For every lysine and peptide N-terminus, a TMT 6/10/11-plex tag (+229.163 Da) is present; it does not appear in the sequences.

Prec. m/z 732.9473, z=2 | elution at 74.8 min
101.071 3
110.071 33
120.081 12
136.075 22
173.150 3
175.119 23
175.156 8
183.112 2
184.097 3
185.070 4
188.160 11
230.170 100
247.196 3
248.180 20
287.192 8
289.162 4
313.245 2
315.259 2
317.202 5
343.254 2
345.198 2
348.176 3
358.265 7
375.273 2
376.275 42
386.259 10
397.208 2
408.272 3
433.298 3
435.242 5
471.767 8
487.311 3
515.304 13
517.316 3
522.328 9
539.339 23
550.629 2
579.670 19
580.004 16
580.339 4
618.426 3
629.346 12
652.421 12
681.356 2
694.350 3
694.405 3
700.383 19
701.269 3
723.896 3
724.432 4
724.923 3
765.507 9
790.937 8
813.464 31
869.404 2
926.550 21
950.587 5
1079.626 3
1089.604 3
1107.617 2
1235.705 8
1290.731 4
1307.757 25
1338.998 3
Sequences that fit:
1. GVENALIYK, probability 99%
Mods: only the fixed ones | Chemical formula: C62[13C]8H115N13[15N]2O18 | Calculated mass: 1463.8754 Da | Intensity explained: 54% | Backbone bonds with an ion: 8 of 8 | Cleavage: one end was not made by the enzyme
Ions assigned:
376.275,y1
539.339,y2
652.421,y3
765.507,y4
950.587,y6
1079.626,y7
287.192,b1
386.259,b2
515.304,b3
629.346,b4
700.383,b5
813.464,b6
926.550,b7
1089.604,b8
358.265,a2
487.311,a3
724.432,precursor-NH3++
136.075,Y immonium
230.170,cleaved tag

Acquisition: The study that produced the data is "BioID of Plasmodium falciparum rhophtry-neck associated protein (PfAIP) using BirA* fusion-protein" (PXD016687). Sample from Plasmodium falciparum. The proteins underwent trypsin digestion.